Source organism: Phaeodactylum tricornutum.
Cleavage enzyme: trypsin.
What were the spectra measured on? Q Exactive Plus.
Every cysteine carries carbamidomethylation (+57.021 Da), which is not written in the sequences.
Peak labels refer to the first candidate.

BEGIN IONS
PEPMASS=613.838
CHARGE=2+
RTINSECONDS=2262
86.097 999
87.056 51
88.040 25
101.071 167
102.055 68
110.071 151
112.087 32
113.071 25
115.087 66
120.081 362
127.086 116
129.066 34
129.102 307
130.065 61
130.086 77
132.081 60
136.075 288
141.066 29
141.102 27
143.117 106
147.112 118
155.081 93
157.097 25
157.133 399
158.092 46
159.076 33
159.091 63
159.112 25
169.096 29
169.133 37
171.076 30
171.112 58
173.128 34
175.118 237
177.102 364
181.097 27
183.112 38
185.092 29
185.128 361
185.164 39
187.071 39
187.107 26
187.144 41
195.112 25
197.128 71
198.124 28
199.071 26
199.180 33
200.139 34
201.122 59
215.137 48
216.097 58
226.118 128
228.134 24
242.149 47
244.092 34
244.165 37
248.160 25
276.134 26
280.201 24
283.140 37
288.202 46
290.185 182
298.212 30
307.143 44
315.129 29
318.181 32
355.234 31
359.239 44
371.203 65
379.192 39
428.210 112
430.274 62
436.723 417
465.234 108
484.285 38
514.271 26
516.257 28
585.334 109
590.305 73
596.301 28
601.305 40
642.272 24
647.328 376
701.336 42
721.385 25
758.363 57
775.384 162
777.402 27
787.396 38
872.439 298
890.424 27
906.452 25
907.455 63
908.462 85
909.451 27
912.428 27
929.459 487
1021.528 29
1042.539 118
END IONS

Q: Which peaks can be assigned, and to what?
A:
86.097 → imm(L/I)
101.071 → imm(Q)
112.087 → imm(R-NH3)
127.086 → int(GP-CO)
143.117 → int(LG-CO)
155.081 → int(GP)
157.133 → a2
158.092 → y1-NH3
171.112 → int(LG)
175.118 → y1
185.128 → b2
198.124 → int(PQ-CO)
226.118 → int(PQ)
280.201 → b3-H2O
283.140 → int(GPQ)
288.202 → y2
298.212 → b3
355.234 → b4
359.239 → y3
428.210 → y8-NH3^2+
430.274 → y4
436.723 → y8^2+
465.234 → y9^2+
590.305 → y5
647.328 → y6
758.363 → y7-NH3
775.384 → y7
872.439 → y8
912.428 → y9-NH3
929.459 → y9
1042.539 → y10

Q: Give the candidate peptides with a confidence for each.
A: ALLGPQGCAALR (prob. 0.99)